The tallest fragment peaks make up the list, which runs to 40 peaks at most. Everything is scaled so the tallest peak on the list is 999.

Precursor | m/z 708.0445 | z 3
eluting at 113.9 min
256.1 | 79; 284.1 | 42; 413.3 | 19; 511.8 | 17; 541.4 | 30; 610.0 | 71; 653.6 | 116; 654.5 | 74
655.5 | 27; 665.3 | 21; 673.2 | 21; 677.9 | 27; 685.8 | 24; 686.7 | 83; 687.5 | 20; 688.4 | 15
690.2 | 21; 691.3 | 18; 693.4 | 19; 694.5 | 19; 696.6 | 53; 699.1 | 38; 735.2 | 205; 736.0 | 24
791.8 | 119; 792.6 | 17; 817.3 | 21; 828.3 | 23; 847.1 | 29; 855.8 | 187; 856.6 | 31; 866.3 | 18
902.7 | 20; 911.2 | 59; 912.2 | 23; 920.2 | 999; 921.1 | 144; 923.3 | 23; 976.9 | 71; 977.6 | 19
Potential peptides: {"(cam)-LIEQLYSPVRFEESINK": "probable"}
PTMs: carbamidomethylation on the N-terminus | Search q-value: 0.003 | From protein: Malonyl CoA-acyl carrier protein transacylase (fabD, P71019) | Location: 247-263 | Protein's organism: Bacillus subtilis | Neutral mass: 2121.112 Da
Annotation:
610.0,y10(2+)
653.6,y11(2+)
735.2,y12(2+)
791.8,y13(2+)
855.8,y14(2+)
920.2,y15(2+)
284.1,b2
413.3,b3
541.4,b4
256.1,a2

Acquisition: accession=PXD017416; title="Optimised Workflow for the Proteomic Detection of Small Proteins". The sample comes from Bacillus subtilis subsp. subtilis str. 168. Sample details: strain: 168 trp+; material: cells; extract: Lys-C digest; method: LTQ Orbitrap Elite, CID. Ion dissociation was performed by CID. Expect fragment mass errors of up to 0.5 m/z.